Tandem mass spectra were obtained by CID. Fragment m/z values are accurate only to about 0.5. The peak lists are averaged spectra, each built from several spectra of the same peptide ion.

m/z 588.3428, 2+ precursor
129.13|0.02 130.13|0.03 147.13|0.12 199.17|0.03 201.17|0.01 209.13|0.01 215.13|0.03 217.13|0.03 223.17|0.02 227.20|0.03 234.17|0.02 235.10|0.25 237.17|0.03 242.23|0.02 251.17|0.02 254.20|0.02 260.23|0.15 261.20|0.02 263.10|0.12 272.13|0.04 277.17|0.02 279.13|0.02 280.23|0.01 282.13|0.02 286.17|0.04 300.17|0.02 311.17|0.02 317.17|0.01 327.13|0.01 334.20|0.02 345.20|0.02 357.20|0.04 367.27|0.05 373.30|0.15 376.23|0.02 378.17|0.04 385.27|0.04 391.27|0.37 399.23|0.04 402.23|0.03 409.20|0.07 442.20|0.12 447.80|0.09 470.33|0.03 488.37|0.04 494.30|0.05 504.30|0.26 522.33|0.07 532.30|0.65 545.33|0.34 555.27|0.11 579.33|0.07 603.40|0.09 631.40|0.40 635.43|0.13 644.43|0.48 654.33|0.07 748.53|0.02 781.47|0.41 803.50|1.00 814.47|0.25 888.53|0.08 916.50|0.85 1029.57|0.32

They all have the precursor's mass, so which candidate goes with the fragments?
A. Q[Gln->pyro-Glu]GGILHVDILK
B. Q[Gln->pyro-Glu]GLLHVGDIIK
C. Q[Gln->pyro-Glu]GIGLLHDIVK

Option B: Q[Gln->pyro-Glu]GLLHVGDIIK. Per candidate, the matched b and y ions number 9 for A, 17 for B and 6 for C.

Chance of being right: 99%
Peak identities:
803.50 b8
916.50 b9
532.30 b5
644.43 y6
781.47 y7
631.40 b6
391.27 y7(2+)
545.33 y5
1029.57 b10
504.30 y9(2+) or a5
260.23 y2
373.30 y3
147.13 y1
603.40 a6
447.80 y8(2+)
888.53 a9
579.33 precursor-18(2+)
367.27 a4
378.17 b4-17
488.37 y4
470.33 y4-18
402.23 b8(2+)
130.13 y1-17
242.23 y2-18
129.13 y1-18
282.13 b3
254.20 a3